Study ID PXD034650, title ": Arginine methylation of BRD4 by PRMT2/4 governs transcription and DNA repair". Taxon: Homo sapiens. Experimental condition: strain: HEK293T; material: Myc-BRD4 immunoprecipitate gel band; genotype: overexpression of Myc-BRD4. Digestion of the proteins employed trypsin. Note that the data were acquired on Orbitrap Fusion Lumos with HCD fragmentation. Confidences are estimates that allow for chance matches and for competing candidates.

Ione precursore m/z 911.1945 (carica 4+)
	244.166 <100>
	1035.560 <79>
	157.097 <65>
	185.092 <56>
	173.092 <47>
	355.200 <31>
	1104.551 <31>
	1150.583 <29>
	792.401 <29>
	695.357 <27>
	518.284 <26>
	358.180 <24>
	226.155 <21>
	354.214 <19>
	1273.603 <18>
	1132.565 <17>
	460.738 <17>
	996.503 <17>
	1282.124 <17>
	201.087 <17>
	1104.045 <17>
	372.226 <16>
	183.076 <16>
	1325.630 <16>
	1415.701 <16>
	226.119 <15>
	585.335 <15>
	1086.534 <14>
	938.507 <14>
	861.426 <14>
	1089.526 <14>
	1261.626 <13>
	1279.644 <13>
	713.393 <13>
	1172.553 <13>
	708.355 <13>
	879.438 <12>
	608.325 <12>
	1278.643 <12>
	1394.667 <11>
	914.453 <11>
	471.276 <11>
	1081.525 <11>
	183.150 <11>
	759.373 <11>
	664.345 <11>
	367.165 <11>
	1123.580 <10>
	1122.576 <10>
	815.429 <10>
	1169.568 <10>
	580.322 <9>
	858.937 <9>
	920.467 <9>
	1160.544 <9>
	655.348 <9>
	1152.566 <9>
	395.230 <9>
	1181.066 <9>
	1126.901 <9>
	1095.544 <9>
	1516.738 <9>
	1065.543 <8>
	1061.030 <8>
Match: EAPSPLM[Oxidation]IHSPQMSQFQSLTHQS[Formyl]PPQQNVQPK
Estimated confidence: 0.90
Alternatives: none
Modifications: oxidation on M7 and formylation on S23 | Monoisotopic mass: 3640.7403 Da | Precursor error: +2.4 ppm | Intensity explained: 79% | Bonds covered: 19 of 31 | From protein: Bromodomain-containing protein 4 (BRD4, O60885) | Position in protein: 1061-1092 | Taxon: Homo sapiens | Residues the ladder does not order: E1-A2, P3-S4, P5-H9, P11-Q12, S14-Q15, F16-Q17, P25-Q26, N28-V29, P31-K32
Fragment assignments:
- 244.166: y(2)
- 1035.560: y(9)
- 157.097: int(PS-CO)
- 185.092: int(PS)
- 173.092: a(2)
- 355.200: y(3)-NH3
- 1104.551: y(19)^2 M+1
- 1150.583: y(10)
- 695.357: int(PLM[Oxidation]IHS)
- 518.284: y(9)^2
- 358.180: int(PLM[Oxidation])
- 226.155: y(2)-H2O
- 354.214: y(3)-H2O
- 1273.603: y(22)-NH3^2
- 1132.565: y(10)-H2O
- 996.503: y(17)^2
- 1282.124: y(22)^2
- 201.087: b(2)
- 1104.045: y(19)^2
- 372.226: y(3)
- 183.076: b(2)-H2O
- 1325.630: y(23)^2
- 1415.701: y(12)
- 226.119: int(PQ)
- 585.335: y(5)
- 1086.534: y(28)^3
- 938.507: y(8)
- 1261.626: y(11)-NH3
- 1279.644: y(11) M+1
- 713.393: y(6)
- 708.355: y(12)^2
- 608.325: int(PLM[Oxidation]IH)
- 1278.643: y(11)
- 914.453: y(16)-NH3^2
- 664.345: int(PPQQNV)
- 367.165: b(4)-H2O
- 815.429: y(14)^2
- 1169.568: y(20)^2
- 858.937: y(15)^2
- 655.348: int(PSPLM[Oxidation]I)
- 395.230: int(PSPL)
- 1516.738: y(13)